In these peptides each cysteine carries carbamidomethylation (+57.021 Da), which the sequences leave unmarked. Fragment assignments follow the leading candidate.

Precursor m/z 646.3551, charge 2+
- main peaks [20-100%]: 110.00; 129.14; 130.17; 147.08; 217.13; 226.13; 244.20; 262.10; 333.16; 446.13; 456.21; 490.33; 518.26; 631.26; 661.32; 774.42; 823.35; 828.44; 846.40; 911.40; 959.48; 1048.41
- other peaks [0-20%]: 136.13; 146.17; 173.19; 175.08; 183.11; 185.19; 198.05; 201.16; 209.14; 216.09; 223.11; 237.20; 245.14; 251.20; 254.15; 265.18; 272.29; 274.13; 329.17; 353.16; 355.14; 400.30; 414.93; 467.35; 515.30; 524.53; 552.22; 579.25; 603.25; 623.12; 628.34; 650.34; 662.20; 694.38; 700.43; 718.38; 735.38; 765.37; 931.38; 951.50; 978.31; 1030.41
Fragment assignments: H immonium (110.00), y1-H2O (129.14), y1 (147.08), a3 (254.15), y2 (262.10), y3 (333.16), a4 (353.16), y4 (446.13), y8^2+ (456.21), b5 (518.26), b6 (631.26), y6 (661.32), y6 isotope (662.20), b7-H2O (700.43), b7 (718.38), y7 (774.42), b8-H2O (828.44), b8 (846.40), y8 (911.40), b9 (959.48), b10 (1030.41)
Candidate sequences:
  [Glu->pyro-Glu]-EGLVHISQIADK	favoured, 75%
Precursor neutral mass: 1290.696 Da

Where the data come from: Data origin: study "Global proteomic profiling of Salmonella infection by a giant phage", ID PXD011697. The sample was sourced from Salmonella phage SPN3US. Sample details: material: cells; medium: M9CA medium with glucose. Proteolytic enzyme: trypsin. Recorded on Orbitrap Fusion Lumos. Fragment m/z values are accurate only to about 0.5.